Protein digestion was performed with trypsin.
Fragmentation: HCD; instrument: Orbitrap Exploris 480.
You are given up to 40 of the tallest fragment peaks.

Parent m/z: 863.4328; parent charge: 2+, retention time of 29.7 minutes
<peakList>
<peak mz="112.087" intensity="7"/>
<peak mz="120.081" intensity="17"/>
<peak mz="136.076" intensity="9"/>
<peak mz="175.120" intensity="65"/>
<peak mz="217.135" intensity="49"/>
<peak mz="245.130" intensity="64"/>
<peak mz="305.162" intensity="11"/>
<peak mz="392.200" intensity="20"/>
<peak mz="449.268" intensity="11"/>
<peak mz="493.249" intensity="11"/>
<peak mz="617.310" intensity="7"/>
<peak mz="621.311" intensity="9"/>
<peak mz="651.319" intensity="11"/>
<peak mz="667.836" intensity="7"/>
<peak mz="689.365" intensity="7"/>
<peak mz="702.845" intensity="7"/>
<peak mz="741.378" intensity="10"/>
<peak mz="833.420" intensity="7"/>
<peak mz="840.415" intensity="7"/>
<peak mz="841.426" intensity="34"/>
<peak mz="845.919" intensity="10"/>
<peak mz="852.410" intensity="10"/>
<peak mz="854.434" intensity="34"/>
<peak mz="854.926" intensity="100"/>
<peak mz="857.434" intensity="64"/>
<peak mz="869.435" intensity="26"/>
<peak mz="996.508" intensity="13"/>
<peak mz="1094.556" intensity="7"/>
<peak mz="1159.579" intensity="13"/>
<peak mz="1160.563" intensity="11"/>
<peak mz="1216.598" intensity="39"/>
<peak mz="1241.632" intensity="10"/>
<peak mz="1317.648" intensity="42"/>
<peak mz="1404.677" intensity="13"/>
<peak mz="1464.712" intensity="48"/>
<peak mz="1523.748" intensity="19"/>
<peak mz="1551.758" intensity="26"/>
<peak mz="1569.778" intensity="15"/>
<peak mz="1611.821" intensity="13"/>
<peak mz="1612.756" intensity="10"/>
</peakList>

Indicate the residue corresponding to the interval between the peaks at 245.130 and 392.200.
The residue matching the gap of 147.070 is phenylalanine (F), residue mass 147.068.

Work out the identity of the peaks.
175.120 is y1 +R, 857.434 is y6, 617.310 is y9++ +GYR, 667.836 is y10++ +T, 741.378 is y11++ +F, 245.130 is b2 +PF, 392.200 is b3 +F, 493.249 is b4 +T, 869.435 is b7 +GYR, 1094.556 is b9 +PQ, 1241.632 is b10 +F, 621.311 is b10++, 1404.677 is b11 +Y, 702.845 is b11++, 1551.758 is b12 +F, 305.162 is y2-NH3, 840.415 is y6-NH3, 996.508 is y7-NH3, 1159.579 is y8-NH3, 1216.598 is y9-NH3, 1317.648 is y10-NH3, 1464.712 is y11-NH3, 852.410 is b7-NH3, 217.135 is a2, 1523.748 is a12, 854.434 is prec-H2O++, 854.926 is prec-NH3++, 112.087 is imm R-NH3, 120.081 is imm F, 136.076 is imm Y

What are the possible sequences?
{"PFFTGYRPQFYFR": "99%"}

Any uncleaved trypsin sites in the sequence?
No, none.